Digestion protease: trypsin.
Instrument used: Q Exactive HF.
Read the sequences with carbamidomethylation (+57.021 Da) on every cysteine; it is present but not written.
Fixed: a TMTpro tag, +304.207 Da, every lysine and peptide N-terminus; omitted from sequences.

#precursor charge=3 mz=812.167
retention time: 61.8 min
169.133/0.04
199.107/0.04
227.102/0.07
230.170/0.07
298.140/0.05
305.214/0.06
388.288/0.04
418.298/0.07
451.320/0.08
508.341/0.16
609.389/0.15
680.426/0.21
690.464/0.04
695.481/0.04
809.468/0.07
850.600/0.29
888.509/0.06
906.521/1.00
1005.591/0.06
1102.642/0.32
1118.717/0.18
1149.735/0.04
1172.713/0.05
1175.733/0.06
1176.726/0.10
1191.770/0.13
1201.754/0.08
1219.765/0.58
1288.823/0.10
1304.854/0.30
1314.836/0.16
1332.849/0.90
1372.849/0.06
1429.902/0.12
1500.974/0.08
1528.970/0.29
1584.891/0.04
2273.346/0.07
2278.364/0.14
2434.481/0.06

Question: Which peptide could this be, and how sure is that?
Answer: LKPGNTLPVPEATGK
Estimated confidence: near certain

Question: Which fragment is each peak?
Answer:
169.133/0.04 [n/a]
199.107/0.04 [int(PE-CO)]
227.102/0.07 [int(PE)]
230.170/0.07 [n/a]
298.140/0.05 [int(PEA)]
305.214/0.06 [whole tag]
388.288/0.04 [n/a]
418.298/0.07 [b1+]
451.320/0.08 [y1+]
508.341/0.16 [y2+]
609.389/0.15 [y3+]
680.426/0.21 [y4+]
690.464/0.04 [n/a]
695.481/0.04 [n/a]
809.468/0.07 [y5+]
850.600/0.29 [b2+]
888.509/0.06 [y6-H2O+]
906.521/1.00 [y6+]
1005.591/0.06 [y7+]
1102.642/0.32 [y8+]
1118.717/0.18 [b5+]
1149.735/0.04 [n/a]
1172.713/0.05 [n/a]
1175.733/0.06 [n/a]
1176.726/0.10 [n/a]
1191.770/0.13 [a6+]
1201.754/0.08 [b6-H2O+]
1219.765/0.58 [b6+]
1288.823/0.10 [n/a]
1304.854/0.30 [a7+]
1314.836/0.16 [b7-H2O+]
1332.849/0.90 [b7+]
1372.849/0.06 [n/a]
1429.902/0.12 [b8+]
1500.974/0.08 [a9+]
1528.970/0.29 [b9+]
1584.891/0.04 [y13+]
2273.346/0.07 [n/a]
2278.364/0.14 [n/a]
2434.481/0.06 [parent+]